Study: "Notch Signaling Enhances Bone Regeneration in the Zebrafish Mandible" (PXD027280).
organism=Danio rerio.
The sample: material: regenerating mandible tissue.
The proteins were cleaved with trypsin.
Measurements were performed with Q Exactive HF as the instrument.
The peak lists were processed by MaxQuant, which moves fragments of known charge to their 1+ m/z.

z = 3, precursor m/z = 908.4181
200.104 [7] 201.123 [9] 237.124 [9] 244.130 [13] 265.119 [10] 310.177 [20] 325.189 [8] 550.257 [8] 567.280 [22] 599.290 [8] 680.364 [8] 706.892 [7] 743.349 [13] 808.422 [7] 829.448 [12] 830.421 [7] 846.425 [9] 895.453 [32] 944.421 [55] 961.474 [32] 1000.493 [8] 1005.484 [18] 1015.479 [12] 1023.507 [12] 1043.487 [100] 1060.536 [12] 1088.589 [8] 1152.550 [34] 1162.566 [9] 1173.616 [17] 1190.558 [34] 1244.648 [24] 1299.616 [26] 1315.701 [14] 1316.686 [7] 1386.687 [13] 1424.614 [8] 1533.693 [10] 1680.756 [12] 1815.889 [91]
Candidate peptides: {"[Carbamidomethyl]-RAAGGEGSSNVFSM[Oxidation]FEQSQIQEYK": "uncertain, 45%", "RAAGGE[Carbamidomethyl]GSSNVFSM[Oxidation]FEQSQIQEYK": "outside chance, 20%"}
The site of the modification is ambiguous.
Observed mass: 2722.232 Da
Explained peaks (best match):
internal AAG: 200.104
y2: 310.177
y4-17: 550.257
y4: 567.280
b6: 599.290
y5: 680.364
b8: 743.349
y6: 808.422
y7: 895.453
b10: 944.421
y8: 1023.507
b11: 1043.487
y9: 1152.550
a12: 1162.566
b12: 1190.558
y10: 1299.616
b14: 1424.614
y12: 1533.693
y13: 1680.756